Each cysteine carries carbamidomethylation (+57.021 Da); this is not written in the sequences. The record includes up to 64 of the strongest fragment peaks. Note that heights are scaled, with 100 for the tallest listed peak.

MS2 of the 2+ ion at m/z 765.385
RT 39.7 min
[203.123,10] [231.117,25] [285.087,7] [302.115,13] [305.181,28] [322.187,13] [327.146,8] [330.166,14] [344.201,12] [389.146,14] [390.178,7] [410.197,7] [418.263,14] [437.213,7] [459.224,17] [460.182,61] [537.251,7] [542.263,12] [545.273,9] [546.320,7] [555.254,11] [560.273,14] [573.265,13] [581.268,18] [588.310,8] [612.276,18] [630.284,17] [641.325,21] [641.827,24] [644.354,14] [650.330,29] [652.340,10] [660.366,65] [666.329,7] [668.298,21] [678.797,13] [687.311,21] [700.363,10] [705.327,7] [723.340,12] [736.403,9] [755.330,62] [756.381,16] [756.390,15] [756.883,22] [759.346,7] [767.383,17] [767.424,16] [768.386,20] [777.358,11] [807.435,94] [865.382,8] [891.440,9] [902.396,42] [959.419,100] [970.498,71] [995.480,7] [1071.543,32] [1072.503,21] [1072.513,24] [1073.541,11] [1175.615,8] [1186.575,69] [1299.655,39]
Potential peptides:
* MVIDTYFNQIASK, 99%
Mods: none; Theoretical neutral mass: 1528.7596 Da; Explained intensity: 48%; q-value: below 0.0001; Neutral mass: 1528.755 Da; Residues the ladder does not order: M1-V2, A11-K13
Peak labels:
[203.123,10][a2] [231.117,25][b2] [285.087,7][unassigned] [302.115,13][unassigned] [305.181,28][y3] [322.187,13][unassigned] [327.146,8][unassigned] [330.166,14][int IDT] [344.201,12][b3] [389.146,14][unassigned] [390.178,7][int FNQ] [410.197,7][unassigned] [418.263,14][y4] [437.213,7][unassigned] [459.224,17][b4] [460.182,61][unassigned] [537.251,7][unassigned] [542.263,12][b5-H2O] [545.273,9][unassigned] [546.320,7][y5] [555.254,11][unassigned] [560.273,14][b5] [573.265,13][unassigned] [581.268,18][unassigned] [588.310,8][unassigned] [612.276,18][unassigned] [630.284,17][unassigned] [641.325,21][y11-H2O^2+] [641.827,24][y11-H2O^2+ iso1] [644.354,14][unassigned] [650.330,29][y11^2+] [652.340,10][unassigned] [660.366,65][y6] [666.329,7][unassigned] [668.298,21][unassigned] [678.797,13][unassigned] [687.311,21][unassigned] [700.363,10][unassigned] [705.327,7][b6-H2O] [723.340,12][b6] [736.403,9][unassigned] [755.330,62][unassigned] [756.381,16][p-H2O^2+] [756.390,15][unassigned] [756.883,22][p-H2O^2+ iso1] [759.346,7][unassigned] [767.383,17][unassigned] [767.424,16][unassigned] [768.386,20][unassigned] [777.358,11][unassigned] [807.435,94][y7] [865.382,8][unassigned] [891.440,9][unassigned] [902.396,42][unassigned] [959.419,100][unassigned] [970.498,71][y8] [995.480,7][unassigned] [1071.543,32][y9] [1072.503,21][unassigned] [1072.513,24][unassigned] [1073.541,11][unassigned] [1175.615,8][unassigned] [1186.575,69][y10] [1299.655,39][y11]

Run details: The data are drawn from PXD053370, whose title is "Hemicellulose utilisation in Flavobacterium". Source species: Flavobacterium sp. F52. Sample conditions: material: whole cells; medium: minimal A medium with glucose. The protease used was trypsin. Analysis was carried out on Orbitrap Fusion.